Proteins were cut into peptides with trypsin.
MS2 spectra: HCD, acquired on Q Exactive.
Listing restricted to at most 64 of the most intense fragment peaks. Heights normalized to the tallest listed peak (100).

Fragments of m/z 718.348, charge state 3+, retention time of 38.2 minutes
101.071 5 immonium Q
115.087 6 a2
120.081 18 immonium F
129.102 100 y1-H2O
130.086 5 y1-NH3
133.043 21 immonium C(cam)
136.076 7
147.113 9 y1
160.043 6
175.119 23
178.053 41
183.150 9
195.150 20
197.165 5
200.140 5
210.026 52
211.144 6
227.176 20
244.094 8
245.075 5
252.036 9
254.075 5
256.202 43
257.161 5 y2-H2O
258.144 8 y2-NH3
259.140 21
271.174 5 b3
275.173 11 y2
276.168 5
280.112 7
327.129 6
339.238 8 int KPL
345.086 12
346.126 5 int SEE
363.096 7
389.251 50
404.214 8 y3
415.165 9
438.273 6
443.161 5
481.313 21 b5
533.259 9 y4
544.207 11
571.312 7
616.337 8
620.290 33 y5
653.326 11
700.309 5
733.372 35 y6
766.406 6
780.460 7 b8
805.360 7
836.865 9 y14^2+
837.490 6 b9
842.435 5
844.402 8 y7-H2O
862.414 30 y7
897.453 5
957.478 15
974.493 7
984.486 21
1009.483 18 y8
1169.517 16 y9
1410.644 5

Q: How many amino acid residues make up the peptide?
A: 19 residues long.

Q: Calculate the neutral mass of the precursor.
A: 2152.022 Da, i.e. (m/z − 1.00728) × 3.

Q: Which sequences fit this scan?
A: AAKPLPTTGM[Oxidation]C[Carbamidomethyl]FELSEEQK
Posterior probability: 99%

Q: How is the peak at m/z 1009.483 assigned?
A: m/z 1009.483 = y8; the last 8 residues (FELSEEQK), charge 1+.

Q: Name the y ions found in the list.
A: y1, y2, y3, y4, y5, y6, y7, y8, y9 and y14.

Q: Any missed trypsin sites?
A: None were missed.

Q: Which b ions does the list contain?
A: b3, b5, b8 and b9.